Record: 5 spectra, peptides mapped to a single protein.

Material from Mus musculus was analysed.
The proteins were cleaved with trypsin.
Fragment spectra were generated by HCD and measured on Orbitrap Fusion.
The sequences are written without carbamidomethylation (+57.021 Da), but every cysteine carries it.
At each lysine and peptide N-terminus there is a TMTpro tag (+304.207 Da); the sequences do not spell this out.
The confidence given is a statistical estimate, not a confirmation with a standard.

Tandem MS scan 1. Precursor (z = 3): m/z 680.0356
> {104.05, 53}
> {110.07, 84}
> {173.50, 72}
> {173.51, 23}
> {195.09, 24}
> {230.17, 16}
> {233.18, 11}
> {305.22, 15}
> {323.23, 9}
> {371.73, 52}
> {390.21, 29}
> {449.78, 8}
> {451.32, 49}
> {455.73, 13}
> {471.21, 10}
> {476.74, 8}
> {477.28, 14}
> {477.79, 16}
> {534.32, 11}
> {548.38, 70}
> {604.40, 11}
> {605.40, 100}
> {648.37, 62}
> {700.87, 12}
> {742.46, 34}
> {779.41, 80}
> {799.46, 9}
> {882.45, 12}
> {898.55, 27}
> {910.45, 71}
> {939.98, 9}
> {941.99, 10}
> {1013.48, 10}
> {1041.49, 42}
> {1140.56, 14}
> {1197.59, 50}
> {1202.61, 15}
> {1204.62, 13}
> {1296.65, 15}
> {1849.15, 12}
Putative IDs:
1. AGTNMMMVGVHGPK (prob. 0.99)
Peak labels:
104.05 → immonium M
110.07 → immonium H
195.09 → HG internal
305.22 → whole tag
371.73 → y4²⁺
449.78 → y6²⁺
451.32 → y1
534.32 → b3
548.38 → y2
605.40 → y3
648.37 → b4
742.46 → y4
779.41 → b5
882.45 → a6
898.55 → y6
910.45 → b6
1041.49 → b7
1140.56 → b8
1197.59 → b9
1296.65 → b10

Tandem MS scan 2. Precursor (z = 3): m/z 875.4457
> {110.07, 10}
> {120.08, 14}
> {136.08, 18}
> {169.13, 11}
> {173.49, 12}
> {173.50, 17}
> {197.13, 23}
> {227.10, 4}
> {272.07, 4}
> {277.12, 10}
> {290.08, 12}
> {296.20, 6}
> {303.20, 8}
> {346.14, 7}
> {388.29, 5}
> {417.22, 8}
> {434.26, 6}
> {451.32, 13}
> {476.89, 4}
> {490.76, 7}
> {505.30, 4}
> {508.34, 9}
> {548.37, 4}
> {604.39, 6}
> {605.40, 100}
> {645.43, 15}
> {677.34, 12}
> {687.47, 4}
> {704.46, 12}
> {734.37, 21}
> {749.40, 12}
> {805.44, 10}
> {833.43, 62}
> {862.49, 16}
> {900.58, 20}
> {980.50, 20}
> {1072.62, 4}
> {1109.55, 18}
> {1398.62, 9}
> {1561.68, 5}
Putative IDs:
1. EAGDGVFECEYYPVVPGK (prob. 0.99)
Peak labels:
120.08 → immonium F
136.08 → immonium Y
169.13 → PV-CO internal
197.13 → PV internal
272.07 → EC-H2O internal
277.12 → FE internal
290.08 → EC internal
296.20 → PVV internal
303.20 → y3²⁺
434.26 → b1
451.32 → y1
505.30 → b2
508.34 → y2
605.40 → y3
677.34 → b4
704.46 → y4
734.37 → b5
805.44 → a6
833.43 → b6
900.58 → y6
980.50 → b7
1109.55 → b8
1398.62 → b10
1561.68 → b11
Looks chimeric with: ESVELPLTHPEYYEEMGIKPPK, 4+, precursor 875.48. Ions: y2 548.37, y3 645.43, b4 749.40, b5 862.49, b7 1072.62

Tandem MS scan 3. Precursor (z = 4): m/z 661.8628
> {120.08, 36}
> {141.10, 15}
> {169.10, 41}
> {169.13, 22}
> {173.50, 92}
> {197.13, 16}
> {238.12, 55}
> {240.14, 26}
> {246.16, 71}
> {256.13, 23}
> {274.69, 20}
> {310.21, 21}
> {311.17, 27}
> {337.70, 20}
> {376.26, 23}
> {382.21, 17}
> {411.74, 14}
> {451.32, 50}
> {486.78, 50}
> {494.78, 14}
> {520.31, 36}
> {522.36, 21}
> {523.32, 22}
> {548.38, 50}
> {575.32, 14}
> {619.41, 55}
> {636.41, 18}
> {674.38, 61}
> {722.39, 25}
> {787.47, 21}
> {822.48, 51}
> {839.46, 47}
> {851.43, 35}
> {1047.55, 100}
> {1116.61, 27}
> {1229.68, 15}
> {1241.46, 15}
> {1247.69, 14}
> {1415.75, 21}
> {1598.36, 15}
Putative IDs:
1. ASGPGLNASGIPASLPVEFTIDAR (prob. 0.99)
Peak labels:
120.08 → immonium F
238.12 → PAS-H2O internal
246.16 → y2
256.13 → PAS internal
376.26 → b1
382.21 → PGLN internal
520.31 → b3
575.32 → y5
674.38 → b5
722.39 → y6
787.47 → b6
851.43 → y7
1047.55 → y9
1116.61 → b10
1229.68 → b11
1247.69 → y11
1415.75 → y13

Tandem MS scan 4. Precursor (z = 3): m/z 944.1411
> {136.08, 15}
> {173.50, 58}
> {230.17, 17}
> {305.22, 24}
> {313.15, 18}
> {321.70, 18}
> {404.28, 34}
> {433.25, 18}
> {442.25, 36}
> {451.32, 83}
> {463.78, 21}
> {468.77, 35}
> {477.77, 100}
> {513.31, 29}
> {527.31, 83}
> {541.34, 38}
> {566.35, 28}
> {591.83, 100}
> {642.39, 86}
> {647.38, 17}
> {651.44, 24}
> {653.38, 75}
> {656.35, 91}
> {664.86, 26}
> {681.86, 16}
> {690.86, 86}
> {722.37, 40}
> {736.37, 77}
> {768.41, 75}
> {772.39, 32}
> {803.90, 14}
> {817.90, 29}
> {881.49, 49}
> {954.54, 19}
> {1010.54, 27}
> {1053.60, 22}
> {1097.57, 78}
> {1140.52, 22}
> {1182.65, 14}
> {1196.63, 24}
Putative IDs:
1. VHTPSGAVEECYVSELDSDK (prob. 0.99)
Peak labels:
136.08 → immonium Y
305.22 → whole tag
313.15 → PSGA internal
321.70 → b3²⁺
404.28 → b1
433.25 → b6-H2O²⁺
442.25 → b6²⁺
451.32 → y1
468.77 → b7-H2O²⁺
477.77 → b7²⁺
527.31 → b8²⁺
541.34 → b2
566.35 → y2
591.83 → b9²⁺
642.39 → b3
653.38 → y3
656.35 → b10²⁺
736.37 → b11²⁺
768.41 → y4
817.90 → b12²⁺
881.49 → y5
954.54 → b7
1010.54 → y6
1053.60 → b8
1097.57 → y7
1182.65 → b9
1196.63 → y8

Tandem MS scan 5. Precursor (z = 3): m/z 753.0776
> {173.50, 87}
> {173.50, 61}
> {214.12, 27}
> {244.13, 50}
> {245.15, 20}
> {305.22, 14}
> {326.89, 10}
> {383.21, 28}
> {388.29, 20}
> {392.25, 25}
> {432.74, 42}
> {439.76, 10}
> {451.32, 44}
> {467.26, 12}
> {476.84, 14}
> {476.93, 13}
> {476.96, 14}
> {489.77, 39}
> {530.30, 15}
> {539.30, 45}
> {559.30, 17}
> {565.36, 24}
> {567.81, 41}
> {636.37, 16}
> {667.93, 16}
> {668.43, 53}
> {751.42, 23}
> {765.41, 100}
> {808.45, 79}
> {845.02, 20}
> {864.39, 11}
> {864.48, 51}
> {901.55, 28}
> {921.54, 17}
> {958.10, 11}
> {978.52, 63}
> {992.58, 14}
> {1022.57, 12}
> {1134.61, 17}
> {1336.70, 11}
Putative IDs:
1. SPFEVNVGMALGDANK (prob. 0.99)
Peak labels:
305.22 → whole tag
392.25 → b1
451.32 → y1
565.36 → y2
636.37 → b3
751.42 → y4
765.41 → b4
808.45 → y5
864.48 → b5
921.54 → y6
978.52 → b6
992.58 → y7
1134.61 → b8
1336.70 → b10

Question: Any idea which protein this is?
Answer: Filamin-C (Flnc, Q8VHX6).